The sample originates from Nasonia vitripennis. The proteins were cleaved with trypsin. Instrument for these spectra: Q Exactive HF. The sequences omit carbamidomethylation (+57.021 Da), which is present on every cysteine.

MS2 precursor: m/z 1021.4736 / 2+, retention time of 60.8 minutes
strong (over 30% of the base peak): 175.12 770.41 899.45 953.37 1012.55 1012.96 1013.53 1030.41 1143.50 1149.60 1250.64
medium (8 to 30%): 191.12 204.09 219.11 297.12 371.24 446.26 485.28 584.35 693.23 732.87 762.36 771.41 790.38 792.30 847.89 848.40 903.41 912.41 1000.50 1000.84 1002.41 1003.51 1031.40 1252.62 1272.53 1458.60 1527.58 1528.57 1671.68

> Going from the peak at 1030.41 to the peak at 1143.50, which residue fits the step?
The gap amounts to 113.09; the matching residue is leucine or isoleucine (L/I) at residue mass 113.08.

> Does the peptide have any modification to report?
No modification to report.

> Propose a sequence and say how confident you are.
AFEDDDVTHIEGEVNPVR - 0.99

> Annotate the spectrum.
mz,ion
175.12,y1+
191.12,a2+
219.11,b2+
371.24,y3+
485.28,y4+
584.35,y5+
693.23,b6+
732.87,y13++
770.41,y7+
790.38,y14++
792.30,b7+
847.89,y15++
899.45,y8+
903.41,y16-H2O++
912.41,y16++
1002.41,a9+
1012.55,y9+
1012.96,p-NH3++
1030.41,b9+
1143.50,b10+
1149.60,y10+
1250.64,y11+
1272.53,b11+
1458.60,b13+
1671.68,b15+

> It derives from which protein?
Obg-like ATPase 1 (A0A7M7LS78), residues 125 to 142.

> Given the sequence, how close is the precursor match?
Using the theoretical m/z of 1021.4767, one obtains an error of -3.0 ppm.

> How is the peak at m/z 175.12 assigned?
The peak at m/z 175.12 belongs to y1+, i.e. the last residue (R), charge 1+.

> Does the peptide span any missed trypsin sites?
The peptide contains none.